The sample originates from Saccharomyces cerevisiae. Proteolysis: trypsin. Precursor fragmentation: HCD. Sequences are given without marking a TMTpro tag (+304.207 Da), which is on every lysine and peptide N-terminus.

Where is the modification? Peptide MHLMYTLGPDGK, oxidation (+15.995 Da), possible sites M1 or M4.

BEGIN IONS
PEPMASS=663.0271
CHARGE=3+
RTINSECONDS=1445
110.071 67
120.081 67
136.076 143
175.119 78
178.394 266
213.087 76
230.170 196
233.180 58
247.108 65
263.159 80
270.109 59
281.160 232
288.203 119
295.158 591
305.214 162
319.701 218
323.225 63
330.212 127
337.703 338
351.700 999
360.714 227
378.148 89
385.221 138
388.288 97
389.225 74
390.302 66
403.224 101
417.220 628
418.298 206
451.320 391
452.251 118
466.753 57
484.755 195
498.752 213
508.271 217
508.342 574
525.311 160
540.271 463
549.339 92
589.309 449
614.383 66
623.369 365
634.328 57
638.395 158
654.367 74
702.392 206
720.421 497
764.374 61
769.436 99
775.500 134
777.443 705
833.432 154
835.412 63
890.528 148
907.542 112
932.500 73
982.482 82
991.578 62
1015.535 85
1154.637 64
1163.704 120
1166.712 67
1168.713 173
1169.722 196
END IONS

The signal assigned to b2²⁺ at 295.158, b3²⁺ at 351.700 and b2 at 589.309 is compatible with M1 and not with M4. M1 carries the modification: M(+15.99)HLMYTLGPDGK.

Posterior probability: 99%
Ions assigned:
* 451.320 = y1
* 508.342 = y2
* 623.369 = y3
* 720.421 = y4
* 360.714 = y4²⁺
* 777.443 = y5
* 389.225 = y5²⁺
* 890.528 = y6
* 991.578 = y7
* 1154.637 = y8
* 452.251 = b1
* 589.309 = b2
* 295.158 = b2²⁺
* 702.392 = b3
* 351.700 = b3²⁺
* 833.432 = b4
* 417.220 = b4²⁺
* 498.752 = b5²⁺
* 634.328 = b8²⁺
* 525.311 = b2-CH4SO
* 638.395 = b3-CH4SO
* 769.436 = b4-CH4SO
* 932.500 = b5-CH4SO
* 540.271 = b6-H2O²⁺
* 213.087 = int PD
* 270.109 = int GPD
* 110.071 = imm H
* 136.076 = imm Y
* 305.214 = cleaved tag